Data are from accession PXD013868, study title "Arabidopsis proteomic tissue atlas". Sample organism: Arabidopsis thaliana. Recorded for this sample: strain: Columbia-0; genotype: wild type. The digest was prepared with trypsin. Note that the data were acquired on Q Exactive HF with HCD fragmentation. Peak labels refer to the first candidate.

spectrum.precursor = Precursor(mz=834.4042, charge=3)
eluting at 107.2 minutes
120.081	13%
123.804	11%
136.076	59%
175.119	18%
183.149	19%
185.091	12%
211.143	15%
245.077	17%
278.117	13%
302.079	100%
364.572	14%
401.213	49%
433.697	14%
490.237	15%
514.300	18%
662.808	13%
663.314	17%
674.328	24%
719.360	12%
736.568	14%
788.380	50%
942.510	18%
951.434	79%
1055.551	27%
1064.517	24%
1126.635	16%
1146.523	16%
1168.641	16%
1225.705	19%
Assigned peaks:
175.119 y1
401.213 y3
514.300 y4
674.328 y5
788.380 y6
951.434 y7
1064.517 y8
211.143 b2
490.237 b9^2
662.808 b12^2
183.149 a2
185.091 int. PS
136.076 imm(Y)
663.314 b12^2 iso1
Peptide: LPSSPSSWHVMDLLYNC[Carbamidomethyl]LPER - confident
Modifications: carbamidomethylation on C17 | Molecular formula: C111H169N29O33S2 | Calculated monoisotopic mass: 2500.1879 Da | Mass error: +1.1 ppm | Intensity explained: 56% | Cleavages seen: 10 of 20 | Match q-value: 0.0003 | Precursor neutral mass: 2500.191 Da | Order not shown by the fragments: L1-P2, S3-H9, V10-D12, P19-E20